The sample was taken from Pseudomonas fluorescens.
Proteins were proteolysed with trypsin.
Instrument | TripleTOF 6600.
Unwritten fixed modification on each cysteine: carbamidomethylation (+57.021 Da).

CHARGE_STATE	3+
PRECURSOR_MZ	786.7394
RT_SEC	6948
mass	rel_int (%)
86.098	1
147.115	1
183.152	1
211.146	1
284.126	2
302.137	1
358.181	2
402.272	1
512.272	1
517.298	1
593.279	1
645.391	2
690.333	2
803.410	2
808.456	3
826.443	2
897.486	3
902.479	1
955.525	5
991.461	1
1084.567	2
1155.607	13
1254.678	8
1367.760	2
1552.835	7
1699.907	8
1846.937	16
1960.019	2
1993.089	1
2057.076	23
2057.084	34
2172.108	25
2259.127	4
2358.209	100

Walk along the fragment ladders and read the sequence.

The precursor m/z of 786.7394 at charge 3+ translates to a neutral mass of 2357.196 Da.

The y-ion series, read from the C-terminus, with a start of 19.018 (water plus a proton):
y1 147.115: +128.097 = K
y ion 402.272: +255.157 = possibly R + V (order not shown)
y ion 517.298: +115.026 = D
y ion 645.391: +128.093 = K
y ion 808.456: +163.065 = Y
y ion 955.525: +147.069 = F
y ion 1084.567: +129.042 = E
y ion 1155.607: +71.040 = A
y ion 1254.678: +99.071 = V
y ion 1367.760: +113.082 = L/I
y ion 1552.835: +185.075 = possibly A + N, or G + Q (order not shown)
y ion 1699.907: +147.072 = F
y ion 1846.937: +147.030 = M(+15.99)
y ion 1960.019: +113.082 = L/I
y ion 2057.076: +97.057 = P
y ion 2172.108: +115.032 = D
y ion 2259.127: +87.019 = S
Subtracting the last y ion from MH+: 99.08 = V

b-ion series, N-terminus onward, starting at 1.007 (a proton):
b ion 302.137: +301.130 = unidentified residues
b ion 512.272: +210.135 = possibly L/I + P (order not shown)
b ion 991.461: +479.189 = unidentified residues

That gives VSDPLM[Oxidation]F<gap 185.075>LVAEFYKD<gap 255.157>K; these steps do not settle the rest. L = Leu or Ile.

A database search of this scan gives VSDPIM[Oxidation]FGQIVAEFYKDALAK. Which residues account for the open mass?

185.075 Da is GQ, whose residues add up to 185.080.
255.157 Da is ALA, whose residues add up to 255.158.
Whole peptide: calculated 2357.198 Da, measured 2357.196.

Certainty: 0.99
Ion assignments: 147.115 (y1); 402.272 (y4); 517.298 (y5); 645.391 (y6); 808.456 (y7); 955.525 (y8); 1084.567 (y9); 1155.607 (y10); 1254.678 (y11); 1367.760 (y12); 1552.835 (y14); 1699.907 (y15); 1846.937 (y16); 1960.019 (y17); 2057.076 (y18); 2172.108 (y19); 2259.127 (y20); 302.137 (b3); 512.272 (b5); 991.461 (b9); 1993.089 (y18-CH4SO); 284.126 (b3-H2O); 2358.209 (parent); 211.146 (int PI); 358.181 (int PIM[Oxidation]); 690.333 (int PIM[Oxidation]FGQ); 86.098 (Imm-L/I)